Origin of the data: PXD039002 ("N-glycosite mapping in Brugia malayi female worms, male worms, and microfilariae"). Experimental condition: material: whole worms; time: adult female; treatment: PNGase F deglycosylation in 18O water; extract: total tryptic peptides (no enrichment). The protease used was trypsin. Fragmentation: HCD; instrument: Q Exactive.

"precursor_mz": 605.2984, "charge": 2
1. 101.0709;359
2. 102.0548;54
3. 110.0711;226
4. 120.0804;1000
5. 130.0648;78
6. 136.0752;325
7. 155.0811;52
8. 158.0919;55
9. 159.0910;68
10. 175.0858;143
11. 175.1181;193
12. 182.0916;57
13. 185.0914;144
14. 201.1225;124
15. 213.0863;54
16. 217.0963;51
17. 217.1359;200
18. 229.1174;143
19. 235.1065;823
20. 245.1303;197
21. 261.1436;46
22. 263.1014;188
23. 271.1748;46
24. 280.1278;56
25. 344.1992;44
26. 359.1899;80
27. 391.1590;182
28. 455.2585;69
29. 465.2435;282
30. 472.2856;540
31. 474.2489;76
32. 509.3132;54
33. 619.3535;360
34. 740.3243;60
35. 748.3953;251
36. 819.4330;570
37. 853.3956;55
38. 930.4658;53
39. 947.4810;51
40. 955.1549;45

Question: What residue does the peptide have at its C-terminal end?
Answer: R = arginine.

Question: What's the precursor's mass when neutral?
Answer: The expression (m/z − 1.00728) × 2 evaluates to 1208.582 Da.

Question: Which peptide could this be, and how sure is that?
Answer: DFQAEFPSLR
Reliability: 99%

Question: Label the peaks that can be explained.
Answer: 101.0709 = imm(Q), 102.0548 = imm(E), 120.0804 = imm(F), 158.0919 = y1-NH3, 175.1181 = y1, 185.0914 = internal PS, 201.1225 = internal SL, 235.1065 = a2, 263.1014 = b2, 271.1748 = y2-NH3, 391.1590 = b3, 455.2585 = y4-NH3, 465.2435 = y8-H2O^2+, 472.2856 = y4, 474.2489 = y8^2+, 619.3535 = y5, 748.3953 = y6, 819.4330 = y7, 930.4658 = y8-NH3